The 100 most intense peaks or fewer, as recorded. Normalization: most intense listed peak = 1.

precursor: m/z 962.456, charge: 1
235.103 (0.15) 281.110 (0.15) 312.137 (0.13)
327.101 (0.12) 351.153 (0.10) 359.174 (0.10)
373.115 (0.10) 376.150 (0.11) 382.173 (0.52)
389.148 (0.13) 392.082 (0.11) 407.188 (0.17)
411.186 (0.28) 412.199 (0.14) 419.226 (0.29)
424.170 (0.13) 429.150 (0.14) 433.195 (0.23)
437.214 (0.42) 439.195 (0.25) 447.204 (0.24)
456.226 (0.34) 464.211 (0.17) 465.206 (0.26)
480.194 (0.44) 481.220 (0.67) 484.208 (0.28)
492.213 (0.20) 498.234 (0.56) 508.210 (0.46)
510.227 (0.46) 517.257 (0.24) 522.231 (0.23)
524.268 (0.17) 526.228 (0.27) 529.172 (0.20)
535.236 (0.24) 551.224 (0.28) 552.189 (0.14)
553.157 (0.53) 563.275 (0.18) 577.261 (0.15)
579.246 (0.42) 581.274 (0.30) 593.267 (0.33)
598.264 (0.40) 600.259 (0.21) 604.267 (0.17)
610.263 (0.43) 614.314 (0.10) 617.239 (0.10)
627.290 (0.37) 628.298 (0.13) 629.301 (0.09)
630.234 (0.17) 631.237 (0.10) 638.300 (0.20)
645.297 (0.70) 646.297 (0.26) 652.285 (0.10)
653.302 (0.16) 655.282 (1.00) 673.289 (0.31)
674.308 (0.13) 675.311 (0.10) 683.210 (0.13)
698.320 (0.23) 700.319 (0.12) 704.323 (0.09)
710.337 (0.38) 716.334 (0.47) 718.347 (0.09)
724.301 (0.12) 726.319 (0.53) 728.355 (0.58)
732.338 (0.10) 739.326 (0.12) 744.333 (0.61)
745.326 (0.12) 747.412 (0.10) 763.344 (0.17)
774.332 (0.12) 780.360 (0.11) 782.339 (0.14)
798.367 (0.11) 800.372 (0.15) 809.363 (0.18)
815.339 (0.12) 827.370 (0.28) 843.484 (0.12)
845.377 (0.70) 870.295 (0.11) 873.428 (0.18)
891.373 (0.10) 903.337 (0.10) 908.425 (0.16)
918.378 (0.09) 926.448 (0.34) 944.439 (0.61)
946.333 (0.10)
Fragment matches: y5 (524.268); y7 +FG (728.355); b2 +AY (235.103); b3 +F (382.173); b4 +G (439.195); b5 +S (526.228); b6 +F (673.289); b7 +A (744.333); b8 +T (845.377); y4-H2O (419.226); y6-H2O (563.275); y7-H2O (710.337); b5-H2O (508.210); b6-H2O (655.282); b7-H2O (726.319); b8-H2O (827.370); a5 (498.234); a6 (645.297); a7 (716.334); precursor-H2O (944.439); internal-SFAT (407.188); a6 iso1 (646.297); b7 iso1 (745.326)
Top candidate: AYFGSFATV
Estimated probability: 99%
Other candidates: none in contention
Formula: C47H63N9O13; Calculated monoisotopic mass: 961.4545 Da; Share of listed intensity explained: 39%; Backbone bonds with an ion: 7 of 8; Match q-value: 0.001; Organism: Homo sapiens; Precursor neutral mass: 961.449 Da; Residues the ladder does not order: A1-Y2

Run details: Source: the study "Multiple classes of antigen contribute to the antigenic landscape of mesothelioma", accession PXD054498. The biological source of the sample is Homo sapiens. The sample: material: pleural effusion cells; clinical group: epithelioid malignant pleural mesothelioma; extract: HLA class I peptides (W6/32 immunoprecipitation). The experiment did not involve protease digestion of the sample. The instrument in this experiment was Bruker Daltonics timsTOF series.